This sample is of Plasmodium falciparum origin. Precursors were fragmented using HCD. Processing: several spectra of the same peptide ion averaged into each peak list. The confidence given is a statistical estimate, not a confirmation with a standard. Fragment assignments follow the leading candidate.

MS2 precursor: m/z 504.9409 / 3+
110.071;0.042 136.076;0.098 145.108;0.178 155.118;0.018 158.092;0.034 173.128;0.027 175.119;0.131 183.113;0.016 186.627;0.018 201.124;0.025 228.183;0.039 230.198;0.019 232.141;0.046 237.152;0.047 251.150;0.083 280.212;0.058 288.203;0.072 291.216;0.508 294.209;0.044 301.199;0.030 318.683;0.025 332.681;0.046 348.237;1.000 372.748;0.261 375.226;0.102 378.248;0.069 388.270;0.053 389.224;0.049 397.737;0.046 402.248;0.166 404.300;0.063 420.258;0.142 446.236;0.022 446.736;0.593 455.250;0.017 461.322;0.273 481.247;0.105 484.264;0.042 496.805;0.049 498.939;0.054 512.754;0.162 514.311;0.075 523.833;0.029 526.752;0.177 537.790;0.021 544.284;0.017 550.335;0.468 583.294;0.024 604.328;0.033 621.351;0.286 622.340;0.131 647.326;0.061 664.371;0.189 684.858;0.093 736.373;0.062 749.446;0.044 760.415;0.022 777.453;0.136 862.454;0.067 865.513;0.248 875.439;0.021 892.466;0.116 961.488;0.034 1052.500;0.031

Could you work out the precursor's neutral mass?
1511.801 Da = 3 × (m/z − 1.00728).

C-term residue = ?
K, that is, lysine.

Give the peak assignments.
{"y(1)": 291.22, "y(2)": 348.24, "y(3)": 461.32, "y(4)": 621.35, "y(5)": 736.37, "b(2)²⁺": 186.63, "b(3)²⁺": 251.15, "b(4)²⁺": 332.68, "b(5)²⁺": 389.22, "b(6)": 892.47, "b(6)²⁺": 446.74, "b(7)": 1052.50, "b(7)²⁺": 526.75, "b(8)²⁺": 583.29, "y(4)-NH3": 604.33, "b(3)-NH3": 484.26, "b(4)-NH3": 647.33, "b(5)-NH3": 760.42, "b(6)-NH3": 875.44, "p-H2O³⁺": 498.94, "Y immonium": 136.08, "intact tag": 145.11}

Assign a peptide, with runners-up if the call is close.
[+144.1021]-AREYLDC[+57.0215]LGK[+144.1021] [near certain, 99%]